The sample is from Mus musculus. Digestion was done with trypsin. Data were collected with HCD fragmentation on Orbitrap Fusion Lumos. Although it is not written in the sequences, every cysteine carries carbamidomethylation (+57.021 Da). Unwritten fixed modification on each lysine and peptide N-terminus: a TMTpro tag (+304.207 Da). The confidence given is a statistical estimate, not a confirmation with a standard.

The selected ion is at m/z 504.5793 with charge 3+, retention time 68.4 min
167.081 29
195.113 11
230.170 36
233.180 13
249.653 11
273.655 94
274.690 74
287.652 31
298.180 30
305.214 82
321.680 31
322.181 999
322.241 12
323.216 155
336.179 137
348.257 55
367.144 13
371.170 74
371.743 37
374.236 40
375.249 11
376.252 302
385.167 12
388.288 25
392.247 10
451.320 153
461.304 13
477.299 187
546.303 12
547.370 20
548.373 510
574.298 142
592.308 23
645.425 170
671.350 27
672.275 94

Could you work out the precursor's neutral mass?
It is 1510.716 Da, since (m/z − 1.00728) × 3 gives that value.

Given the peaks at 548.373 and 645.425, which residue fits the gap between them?
The gap equals 97.052 and corresponds to proline (P), which has a residue mass of 97.053.

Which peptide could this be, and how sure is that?
1. S(+79.97)MS(+79.97)PPPK, probability 0.99

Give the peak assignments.
451.320: y1 | 548.373: y2 | 274.690: y2²⁺ | 645.425: y3 | 323.216: y3²⁺ | 371.743: y4²⁺ | 672.275: b3-H3PO4 | 305.214: intact tag